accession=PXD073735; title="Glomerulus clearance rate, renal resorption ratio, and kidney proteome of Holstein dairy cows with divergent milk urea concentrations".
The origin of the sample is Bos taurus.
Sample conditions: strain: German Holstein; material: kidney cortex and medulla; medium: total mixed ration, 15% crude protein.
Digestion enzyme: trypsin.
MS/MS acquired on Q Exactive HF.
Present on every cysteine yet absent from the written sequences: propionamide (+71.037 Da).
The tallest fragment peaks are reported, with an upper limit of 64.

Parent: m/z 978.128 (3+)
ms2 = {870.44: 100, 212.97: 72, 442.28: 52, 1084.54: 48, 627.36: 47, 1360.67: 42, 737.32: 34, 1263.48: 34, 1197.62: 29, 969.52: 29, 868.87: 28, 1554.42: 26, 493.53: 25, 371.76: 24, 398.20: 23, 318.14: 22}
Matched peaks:
mz,ion
870.44,y9
442.28,y4
1084.54,y11
627.36,y6
1360.67,y13
737.32,b17 2+
1263.48,b15
1197.62,y12
969.52,y10
Possible peptides: {"SSGSGSHGSSSSSGNPLVYLDVGADGQPLGR": 0.90}
PTMs: none | Formula: C120H190N38O48 | Explained intensity: 65% | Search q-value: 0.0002 | Residues the ladder does not order: S1-N15, P16-L17, G23-D25, G26-Q27, P28-R31